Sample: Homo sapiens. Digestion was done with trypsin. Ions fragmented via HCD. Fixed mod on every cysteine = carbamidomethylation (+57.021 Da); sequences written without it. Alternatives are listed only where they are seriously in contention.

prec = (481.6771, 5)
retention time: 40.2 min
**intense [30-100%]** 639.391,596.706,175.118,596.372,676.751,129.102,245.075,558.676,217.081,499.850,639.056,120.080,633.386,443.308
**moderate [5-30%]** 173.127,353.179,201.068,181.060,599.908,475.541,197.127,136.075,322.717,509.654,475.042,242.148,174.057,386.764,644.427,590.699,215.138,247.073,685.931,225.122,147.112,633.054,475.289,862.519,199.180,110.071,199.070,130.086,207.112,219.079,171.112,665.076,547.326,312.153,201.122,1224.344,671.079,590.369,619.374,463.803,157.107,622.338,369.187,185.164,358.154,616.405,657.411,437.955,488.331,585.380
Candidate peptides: {"MDELQLFRGDTVLLKGKKRR with an M+1 precursor": "strong"}
Molecular formula: C105H183N33O29S | Theoretical neutral mass: 2402.3580 Da | Protein match: Transitional endoplasmic reticulum ATPase (VCP, P55072) | Organism: Homo sapiens | Order not fixed by the main ion series: M1-D2, T11-V12, G16-R19
Matched peaks: 639.391 y16^3+ 13C, 596.706 y15^3+ 13C, 175.118 y1, 596.372 y15^3+, 676.751 y17^3+, 558.676 y14^3+, 499.850 y8^2+, 639.056 y16^3+, 120.080 F immonium, 443.308 y7^2+, 599.908 y10^2+, 322.717 y5^2+, 509.654 y13^3+, 386.764 y6^2+, 644.427 y5, 247.073 b2, 685.931 y12^2+, 219.079 a2, 157.107 y1-H2O, 657.411 y11^2+